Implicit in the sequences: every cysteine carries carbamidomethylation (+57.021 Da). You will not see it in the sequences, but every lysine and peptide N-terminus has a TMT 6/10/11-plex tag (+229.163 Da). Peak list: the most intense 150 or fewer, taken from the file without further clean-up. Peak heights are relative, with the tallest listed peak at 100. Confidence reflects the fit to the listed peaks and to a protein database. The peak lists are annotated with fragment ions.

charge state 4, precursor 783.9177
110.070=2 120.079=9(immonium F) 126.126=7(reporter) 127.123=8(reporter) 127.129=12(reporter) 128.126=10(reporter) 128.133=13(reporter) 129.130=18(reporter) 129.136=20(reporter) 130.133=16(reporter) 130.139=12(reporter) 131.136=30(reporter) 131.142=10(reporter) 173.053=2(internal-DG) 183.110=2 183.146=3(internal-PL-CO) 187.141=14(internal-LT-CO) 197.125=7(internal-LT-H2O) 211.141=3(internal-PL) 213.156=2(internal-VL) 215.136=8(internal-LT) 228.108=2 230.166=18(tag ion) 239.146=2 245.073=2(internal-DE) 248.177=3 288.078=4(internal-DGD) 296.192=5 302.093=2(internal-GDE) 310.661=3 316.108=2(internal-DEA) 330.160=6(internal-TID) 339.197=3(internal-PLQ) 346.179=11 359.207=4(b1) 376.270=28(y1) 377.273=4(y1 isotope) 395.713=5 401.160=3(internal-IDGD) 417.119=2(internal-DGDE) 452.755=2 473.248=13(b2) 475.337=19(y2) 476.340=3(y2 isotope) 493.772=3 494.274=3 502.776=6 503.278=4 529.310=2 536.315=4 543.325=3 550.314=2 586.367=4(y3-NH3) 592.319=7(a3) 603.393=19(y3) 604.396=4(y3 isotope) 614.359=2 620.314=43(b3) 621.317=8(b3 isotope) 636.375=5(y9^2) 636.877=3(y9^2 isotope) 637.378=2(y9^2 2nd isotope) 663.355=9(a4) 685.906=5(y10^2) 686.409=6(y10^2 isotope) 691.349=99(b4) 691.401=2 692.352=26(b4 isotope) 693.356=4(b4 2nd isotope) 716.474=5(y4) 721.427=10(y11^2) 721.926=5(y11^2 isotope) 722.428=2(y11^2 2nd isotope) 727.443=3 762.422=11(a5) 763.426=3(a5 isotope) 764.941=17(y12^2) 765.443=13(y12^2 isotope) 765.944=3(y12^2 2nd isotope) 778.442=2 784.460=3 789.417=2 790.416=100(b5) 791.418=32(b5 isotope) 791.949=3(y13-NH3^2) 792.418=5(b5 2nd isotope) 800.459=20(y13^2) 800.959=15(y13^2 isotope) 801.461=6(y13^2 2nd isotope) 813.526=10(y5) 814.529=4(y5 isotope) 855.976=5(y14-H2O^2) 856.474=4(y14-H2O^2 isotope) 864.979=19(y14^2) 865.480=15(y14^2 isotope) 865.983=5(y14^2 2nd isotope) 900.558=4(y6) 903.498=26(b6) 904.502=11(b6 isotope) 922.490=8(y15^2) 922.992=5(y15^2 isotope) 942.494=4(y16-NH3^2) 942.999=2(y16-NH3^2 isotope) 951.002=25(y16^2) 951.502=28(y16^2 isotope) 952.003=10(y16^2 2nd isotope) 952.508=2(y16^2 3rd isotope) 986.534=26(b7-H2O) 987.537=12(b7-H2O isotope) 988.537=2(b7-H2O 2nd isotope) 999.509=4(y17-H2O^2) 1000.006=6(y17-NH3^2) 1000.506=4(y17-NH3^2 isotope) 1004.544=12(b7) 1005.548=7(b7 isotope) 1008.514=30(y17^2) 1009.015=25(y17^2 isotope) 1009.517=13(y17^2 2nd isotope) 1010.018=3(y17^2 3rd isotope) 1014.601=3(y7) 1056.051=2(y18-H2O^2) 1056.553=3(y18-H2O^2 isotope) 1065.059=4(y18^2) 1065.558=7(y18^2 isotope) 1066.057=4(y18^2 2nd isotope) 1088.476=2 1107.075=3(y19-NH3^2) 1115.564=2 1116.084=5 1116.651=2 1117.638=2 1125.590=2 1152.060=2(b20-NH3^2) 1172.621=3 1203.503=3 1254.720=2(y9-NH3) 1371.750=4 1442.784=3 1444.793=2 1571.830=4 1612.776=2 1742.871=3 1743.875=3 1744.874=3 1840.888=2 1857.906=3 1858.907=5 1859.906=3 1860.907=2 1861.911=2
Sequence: ENFAVLTIDGDEASAVRTNSPLQVK (confident)
PTMs: only the fixed ones
Elemental formula: C131[13C]8H228N34[15N]2O45
Calculated monoisotopic mass: 3131.6868 Da
Error: -14.4 ppm
Share of listed intensity explained: 89%
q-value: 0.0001
Neutral mass: 3131.642 Da

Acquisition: The sample was sourced from Mus musculus. Sample details: run type: fraction series; material: striatum; mixed conditions: vehicle + L-dopa and sitagliptin + L-dopa; fraction: fraction 01. Digestion enzyme: trypsin. Instrument used: Orbitrap Exploris 240. Fragmentation used: HCD.